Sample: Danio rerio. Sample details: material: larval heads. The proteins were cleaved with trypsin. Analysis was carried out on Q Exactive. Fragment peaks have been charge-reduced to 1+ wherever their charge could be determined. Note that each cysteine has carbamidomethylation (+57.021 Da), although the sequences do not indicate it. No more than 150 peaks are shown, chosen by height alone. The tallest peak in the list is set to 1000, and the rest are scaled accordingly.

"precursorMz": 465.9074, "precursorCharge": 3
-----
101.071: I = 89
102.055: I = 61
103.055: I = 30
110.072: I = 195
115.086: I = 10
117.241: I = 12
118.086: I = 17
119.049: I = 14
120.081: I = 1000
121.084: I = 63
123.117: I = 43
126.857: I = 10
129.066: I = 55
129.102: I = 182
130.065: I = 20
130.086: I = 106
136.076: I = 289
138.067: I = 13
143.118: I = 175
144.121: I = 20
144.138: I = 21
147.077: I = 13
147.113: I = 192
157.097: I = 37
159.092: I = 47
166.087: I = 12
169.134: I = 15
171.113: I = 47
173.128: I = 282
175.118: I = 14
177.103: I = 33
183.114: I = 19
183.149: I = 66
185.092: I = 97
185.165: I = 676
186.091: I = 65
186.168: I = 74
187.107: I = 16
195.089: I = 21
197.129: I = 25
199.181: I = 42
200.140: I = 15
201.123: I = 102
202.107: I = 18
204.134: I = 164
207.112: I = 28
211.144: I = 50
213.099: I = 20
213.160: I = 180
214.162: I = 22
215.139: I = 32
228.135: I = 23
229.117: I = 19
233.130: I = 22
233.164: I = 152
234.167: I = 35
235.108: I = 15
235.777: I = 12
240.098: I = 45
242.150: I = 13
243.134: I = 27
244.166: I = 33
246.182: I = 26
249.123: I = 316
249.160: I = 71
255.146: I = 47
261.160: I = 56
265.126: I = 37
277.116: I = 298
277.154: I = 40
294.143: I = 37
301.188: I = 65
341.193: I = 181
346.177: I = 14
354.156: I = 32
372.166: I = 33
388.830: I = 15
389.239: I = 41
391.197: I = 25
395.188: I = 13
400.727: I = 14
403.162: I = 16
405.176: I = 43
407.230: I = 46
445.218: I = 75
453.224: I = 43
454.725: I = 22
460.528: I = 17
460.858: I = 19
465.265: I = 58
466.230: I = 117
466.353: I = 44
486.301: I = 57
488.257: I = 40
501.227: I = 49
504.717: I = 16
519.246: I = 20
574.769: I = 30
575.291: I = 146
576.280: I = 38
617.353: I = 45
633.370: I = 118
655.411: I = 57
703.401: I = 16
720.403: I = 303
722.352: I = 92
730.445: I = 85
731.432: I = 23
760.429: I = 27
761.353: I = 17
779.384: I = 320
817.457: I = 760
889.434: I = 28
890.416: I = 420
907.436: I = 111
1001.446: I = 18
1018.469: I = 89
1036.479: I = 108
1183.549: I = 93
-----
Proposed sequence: VLFEQGFSFHGK
Estimated probability: 99%
Mods: none; Calculated monoisotopic mass: 1394.6983 Da; Precursor error: +1.5 ppm; Backbone bonds with an ion: 10 of 11; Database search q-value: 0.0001; Source protein: REST corepressor 1 (rcor1, A1L228); Organism: Danio rerio; Precursor neutral mass: 1394.700 Da
Fragment assignments:
ion	m/z
imm F	120.081
a2	185.165
y8-NH3	890.416
y7	779.384
int FE-CO	249.123
int FE	277.116
imm H	110.072
y1	147.113
y1-H2O	129.102
y3	341.193
b2	213.160
y2	204.134
int LF-CO	233.164
y5	575.291
y8	907.436
y9	1036.479
y1-NH3	130.086
y10	1183.549
y6	722.352
imm Q	101.071
y9-H2O	1018.469
y8-H2O^2	445.218
a2 isotope	186.168
imm F isotope	121.084
imm E	102.055
int LF	261.160
int FEQ	405.176
y4	488.257
int LF-CO isotope	234.167
int SFH	372.166
int SFH-H2O	354.156
int FS-CO	207.112
y8-H2O	889.434
b2 isotope	214.162
int HG	195.089
y2-NH3	187.107
int FS	235.108
y10^3	395.188